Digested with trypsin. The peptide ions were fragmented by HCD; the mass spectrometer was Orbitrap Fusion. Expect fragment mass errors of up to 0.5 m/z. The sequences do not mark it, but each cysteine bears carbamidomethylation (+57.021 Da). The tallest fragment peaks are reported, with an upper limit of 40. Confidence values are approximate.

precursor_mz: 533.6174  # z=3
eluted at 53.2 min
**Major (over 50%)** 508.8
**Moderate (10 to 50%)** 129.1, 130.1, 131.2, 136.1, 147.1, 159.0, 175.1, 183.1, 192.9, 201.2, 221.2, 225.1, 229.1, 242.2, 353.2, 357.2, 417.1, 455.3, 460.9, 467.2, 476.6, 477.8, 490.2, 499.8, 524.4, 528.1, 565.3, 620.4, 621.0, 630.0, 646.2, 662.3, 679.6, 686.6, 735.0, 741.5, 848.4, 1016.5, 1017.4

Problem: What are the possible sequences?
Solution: IQVELPADISDKDR
How sure: 99%
Not ruled out: none

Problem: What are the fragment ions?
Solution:
- y1, 175.1
- b2-NH3, 225.1
- b2, 242.2
- b9++ or y13-H2O+++, 490.2
- y9-H2O++, 499.8
- y9++, 508.8
- y10++, 565.3
- y5, 620.4
- y11++, 630.0
- b6-H2O, 662.3
- y12++, 679.6
- y7, 848.4
- y9, 1016.5
- y9 13C, 1017.4

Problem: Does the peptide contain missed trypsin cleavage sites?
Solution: 1 missed: after K12.